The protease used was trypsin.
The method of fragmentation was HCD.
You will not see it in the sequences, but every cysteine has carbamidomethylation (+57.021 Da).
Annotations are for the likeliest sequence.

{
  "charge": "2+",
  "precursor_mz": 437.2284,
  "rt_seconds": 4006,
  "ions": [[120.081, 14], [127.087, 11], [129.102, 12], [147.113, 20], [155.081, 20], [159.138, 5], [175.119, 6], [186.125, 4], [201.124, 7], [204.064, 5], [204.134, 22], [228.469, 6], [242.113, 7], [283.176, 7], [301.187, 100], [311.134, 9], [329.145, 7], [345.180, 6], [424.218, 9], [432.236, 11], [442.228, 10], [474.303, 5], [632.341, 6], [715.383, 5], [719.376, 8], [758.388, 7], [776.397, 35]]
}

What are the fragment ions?
301.187 is y3 | 776.397 is y8 | 204.134 is y2 | 147.113 is y1 | 155.081 is b2 | 129.102 is y1-H2O | 127.087 is a2 | 442.228 is b5 | 424.218 is b5-H2O | 311.134 is b4-H2O | 719.376 is y7 | 283.176 is y3-H2O | 242.113 is b3 | 758.388 is y8-H2O | 329.145 is b4 | 201.124 is int(SI) | 632.341 is y6 | 345.180 is int(GSSI) | 186.125 is y2-H2O

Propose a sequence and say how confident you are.
PGSSIMPGK (0.99)

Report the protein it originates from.
Fumarate hydratase, mitochondrial (FH, P07954, Homo sapiens), residues 363 to 371 (other genes whose proteins hold it: 1).

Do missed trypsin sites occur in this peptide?
It has none.